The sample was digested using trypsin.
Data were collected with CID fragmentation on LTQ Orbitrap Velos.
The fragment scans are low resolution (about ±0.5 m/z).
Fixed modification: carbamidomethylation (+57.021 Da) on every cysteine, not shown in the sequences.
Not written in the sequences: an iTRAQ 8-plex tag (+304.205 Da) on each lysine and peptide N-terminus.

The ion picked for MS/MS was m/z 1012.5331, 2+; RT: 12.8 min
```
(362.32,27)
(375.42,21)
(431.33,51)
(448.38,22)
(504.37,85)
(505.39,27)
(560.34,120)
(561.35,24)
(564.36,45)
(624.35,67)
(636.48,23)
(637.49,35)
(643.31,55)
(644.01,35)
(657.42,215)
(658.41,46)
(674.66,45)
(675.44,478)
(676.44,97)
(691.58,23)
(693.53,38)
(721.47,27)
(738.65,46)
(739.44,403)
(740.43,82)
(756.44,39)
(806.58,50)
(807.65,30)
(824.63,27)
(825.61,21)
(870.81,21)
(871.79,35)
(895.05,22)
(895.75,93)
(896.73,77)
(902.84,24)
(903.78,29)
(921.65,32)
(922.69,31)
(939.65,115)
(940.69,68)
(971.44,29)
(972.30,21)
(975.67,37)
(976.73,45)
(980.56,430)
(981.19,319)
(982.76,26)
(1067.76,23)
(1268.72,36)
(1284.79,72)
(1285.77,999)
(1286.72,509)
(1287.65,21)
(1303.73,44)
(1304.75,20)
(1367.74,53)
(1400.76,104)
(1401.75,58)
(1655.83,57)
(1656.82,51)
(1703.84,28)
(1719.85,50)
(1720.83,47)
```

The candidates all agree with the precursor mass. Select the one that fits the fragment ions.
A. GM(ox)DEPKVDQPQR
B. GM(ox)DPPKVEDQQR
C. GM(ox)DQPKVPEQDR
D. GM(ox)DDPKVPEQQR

Result: D, GM(ox)DDPKVPEQQR. Matched b and y ions by option: 6 for A, 8 for B, 6 for C and 12 for D.

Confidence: 0.99
Matched peaks: 1285.77 [y8] | 1286.72 [y8 isotope] | 675.44 [b7-H2O(2+)] | 739.44 [b4] | 657.42 [y5] | 560.34 [y4] | 1400.76 [y9] | 740.43 [b4 isotope] | 624.35 [b3] | 1401.75 [y9 isotope] | 1367.74 [b7] | 431.33 [y3] | 658.41 [y5 isotope] | 756.44 [y6] | 1268.72 [b6] | 1703.84 [b10-H2O] | 721.47 [b4-H2O] | 362.32 [b1] | 561.35 [y4 isotope]